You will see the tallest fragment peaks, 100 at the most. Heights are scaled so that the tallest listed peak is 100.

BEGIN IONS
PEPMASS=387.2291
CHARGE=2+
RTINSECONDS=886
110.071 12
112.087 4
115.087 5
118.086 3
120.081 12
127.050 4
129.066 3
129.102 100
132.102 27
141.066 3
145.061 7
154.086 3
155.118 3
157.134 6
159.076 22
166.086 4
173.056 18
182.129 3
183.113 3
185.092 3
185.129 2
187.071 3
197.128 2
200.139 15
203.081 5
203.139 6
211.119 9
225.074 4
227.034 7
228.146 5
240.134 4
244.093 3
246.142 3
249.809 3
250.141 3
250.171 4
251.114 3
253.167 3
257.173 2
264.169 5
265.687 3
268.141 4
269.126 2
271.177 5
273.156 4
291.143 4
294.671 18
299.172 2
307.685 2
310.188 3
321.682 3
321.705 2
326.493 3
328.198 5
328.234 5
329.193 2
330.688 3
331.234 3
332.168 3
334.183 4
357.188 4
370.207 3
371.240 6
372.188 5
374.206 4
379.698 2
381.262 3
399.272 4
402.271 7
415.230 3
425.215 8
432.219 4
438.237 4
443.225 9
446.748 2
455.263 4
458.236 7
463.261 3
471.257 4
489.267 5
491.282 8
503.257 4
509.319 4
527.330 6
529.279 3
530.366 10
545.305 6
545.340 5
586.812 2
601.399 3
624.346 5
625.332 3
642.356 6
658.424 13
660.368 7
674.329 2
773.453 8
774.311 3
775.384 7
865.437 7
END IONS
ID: DGAKAKAI
Est. probability: 0.99
Modifications: none | Precursor mass error: -0.8 ppm | Matched intensity: 28% | Backbone bonds with an ion: 7 of 7 | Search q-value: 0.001 | Measured neutral mass: 772.444 Da | Order not shown by the fragments: none
Peak annotations: 132.10 is y_1 | 145.06 is a_2 | 173.06 is b_2 | 185.13 is y_2-H2O | 203.14 is y_2 | 244.09 is b_3 | 257.17 is y_5-NH3++ | 265.69 is y_5++ | 271.18 is int(AKA) | 321.68 is b_7++ | 328.20 is int(GAKA) | 328.23 is int(KAK) | 331.23 is y_3 | 372.19 is b_4 | 399.27 is int(AKAK) | 402.27 is y_4 | 415.23 is a_5 | 425.22 is b_5-H2O | 443.23 is b_5 | 530.37 is y_5 | 601.40 is y_6 | 624.35 is b_7-H2O | 625.33 is b_7-NH3 | 642.36 is b_7 | 658.42 is y_7 | 773.45 is parent

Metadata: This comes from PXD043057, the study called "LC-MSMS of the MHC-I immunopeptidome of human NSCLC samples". Sample source (organism): Homo sapiens. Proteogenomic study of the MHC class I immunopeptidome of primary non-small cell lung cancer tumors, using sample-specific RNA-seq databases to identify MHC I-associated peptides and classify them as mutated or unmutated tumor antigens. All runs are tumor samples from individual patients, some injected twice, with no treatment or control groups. Conditions of this sample: material: lung tumor tissue; clinical group: non-small cell lung carcinoma; extract: MHC class I immunoprecipitation (W6/32), eluted peptides. The spectra come from peptides that were not subjected to protease digestion. The instrument was orbitrap.